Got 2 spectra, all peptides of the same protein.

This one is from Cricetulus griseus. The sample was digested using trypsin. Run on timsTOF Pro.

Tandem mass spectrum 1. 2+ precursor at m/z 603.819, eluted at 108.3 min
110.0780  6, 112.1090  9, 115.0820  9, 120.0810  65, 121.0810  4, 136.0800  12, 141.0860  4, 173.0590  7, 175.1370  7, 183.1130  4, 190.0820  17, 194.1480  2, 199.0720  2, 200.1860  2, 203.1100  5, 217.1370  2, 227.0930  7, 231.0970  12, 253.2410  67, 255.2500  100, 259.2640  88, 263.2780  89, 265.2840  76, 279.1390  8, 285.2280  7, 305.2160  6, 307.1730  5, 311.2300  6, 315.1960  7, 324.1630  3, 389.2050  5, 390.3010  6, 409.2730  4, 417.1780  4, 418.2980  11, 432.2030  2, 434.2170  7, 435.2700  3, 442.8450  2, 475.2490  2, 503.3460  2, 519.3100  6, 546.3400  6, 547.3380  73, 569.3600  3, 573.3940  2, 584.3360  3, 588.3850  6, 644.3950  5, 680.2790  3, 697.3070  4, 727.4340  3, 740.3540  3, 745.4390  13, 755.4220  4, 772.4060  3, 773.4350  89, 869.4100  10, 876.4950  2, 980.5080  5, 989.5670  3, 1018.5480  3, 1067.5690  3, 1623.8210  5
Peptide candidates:
1. [+304.2071]-IEPEPFGN 0.95
Interpreted peaks: imm(F) 120.08; y2 190.08; cleaved tag 305.22; a1 390.30; y4-NH3 417.18; b1 418.30; b2 547.34; b3 644.40; a4 745.44; b4-H2O 755.42; b4 773.44

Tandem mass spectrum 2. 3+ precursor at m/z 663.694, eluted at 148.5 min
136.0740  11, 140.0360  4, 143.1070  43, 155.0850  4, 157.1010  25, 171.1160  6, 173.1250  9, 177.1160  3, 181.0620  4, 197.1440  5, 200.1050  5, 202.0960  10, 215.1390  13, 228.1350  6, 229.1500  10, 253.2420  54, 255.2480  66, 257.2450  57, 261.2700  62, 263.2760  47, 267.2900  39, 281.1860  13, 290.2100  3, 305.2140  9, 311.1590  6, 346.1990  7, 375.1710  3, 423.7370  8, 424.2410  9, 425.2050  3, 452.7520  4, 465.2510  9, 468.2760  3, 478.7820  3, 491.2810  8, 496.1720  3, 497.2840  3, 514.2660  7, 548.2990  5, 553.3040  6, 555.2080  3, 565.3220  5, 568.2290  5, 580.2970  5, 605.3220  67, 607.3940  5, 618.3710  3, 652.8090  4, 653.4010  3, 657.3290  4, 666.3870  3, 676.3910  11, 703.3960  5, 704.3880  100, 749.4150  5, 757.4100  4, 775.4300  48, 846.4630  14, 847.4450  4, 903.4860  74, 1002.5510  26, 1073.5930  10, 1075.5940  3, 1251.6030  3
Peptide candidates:
1. [+304.2071]-ADGGVAAGVAVLDNPYPV 0.99
Interpreted peaks: imm(Y) 136.07; internal AAG 200.11; y2 215.14; internal GVA 228.14; cleaved tag 305.21; b2 491.28; b3 548.30; b4 605.32; a5 676.39; b5 704.39; b6-H2O 757.41; b6 775.43; b7 846.46; b8 903.49; b9 1002.55; b10 1073.59

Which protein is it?
Glutathione synthetase (Gss, G3HAP7).

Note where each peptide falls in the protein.
IEPEPFGN (401-408), ADGGVAAGVAVLDNPYPV (457-474).

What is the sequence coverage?
Out of 474 residues, 26; that is 5%.